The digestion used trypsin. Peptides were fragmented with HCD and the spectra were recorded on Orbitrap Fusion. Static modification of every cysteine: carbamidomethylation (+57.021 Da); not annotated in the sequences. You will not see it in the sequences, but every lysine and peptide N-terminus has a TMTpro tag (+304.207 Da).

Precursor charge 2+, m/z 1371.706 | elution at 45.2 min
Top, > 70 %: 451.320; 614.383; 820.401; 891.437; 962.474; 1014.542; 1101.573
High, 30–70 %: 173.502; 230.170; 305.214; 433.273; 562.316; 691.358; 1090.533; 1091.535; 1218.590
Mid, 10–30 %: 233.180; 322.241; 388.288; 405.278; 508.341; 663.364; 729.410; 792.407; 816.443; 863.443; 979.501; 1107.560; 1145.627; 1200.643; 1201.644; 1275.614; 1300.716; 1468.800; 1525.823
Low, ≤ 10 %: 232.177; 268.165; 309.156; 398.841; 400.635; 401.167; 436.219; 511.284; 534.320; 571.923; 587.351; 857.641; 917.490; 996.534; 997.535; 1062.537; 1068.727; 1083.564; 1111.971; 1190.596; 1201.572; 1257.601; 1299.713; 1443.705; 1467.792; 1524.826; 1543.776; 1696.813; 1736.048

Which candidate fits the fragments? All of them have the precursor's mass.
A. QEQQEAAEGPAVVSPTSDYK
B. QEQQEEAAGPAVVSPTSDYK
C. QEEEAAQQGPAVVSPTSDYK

Result: C, QEEEAAQQGPAVVSPTSDYK. Matching b and y ions: 16 for A, 16 for B and 21 for C.

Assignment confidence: 0.99
Explained peaks:
- y2, 614.383
- y6, 1014.542
- y1, 451.320
- b5, 891.437
- b6, 962.474
- y7, 1101.573
- b4, 820.401
- b3, 691.358
- b1, 433.273
- b2, 562.316
- b7+i, 1091.535
- b7, 1090.533
- intact tag, 305.214
- b8, 1218.590
- y3, 729.410
- b9, 1275.614
- y8+i, 1201.644
- y4, 816.443
- y8, 1200.643
- a4, 792.407
- a5, 863.443
- a1, 405.278
- y12+i, 1525.823
- a3, 663.364
- y11+i, 1468.800
- b11, 1443.705
- y7-18, 1083.564
- a2, 534.320
- b8-17, 1201.572
- a8, 1190.596
- y12, 1524.826
- b9-18, 1257.601
- y11, 1467.792
- y6-18+i, 997.535
- internal PAV, 268.165
- a7, 1062.537
- y9, 1299.713
- y5, 917.490
- y6-18, 996.534
- internal EEAA, 401.167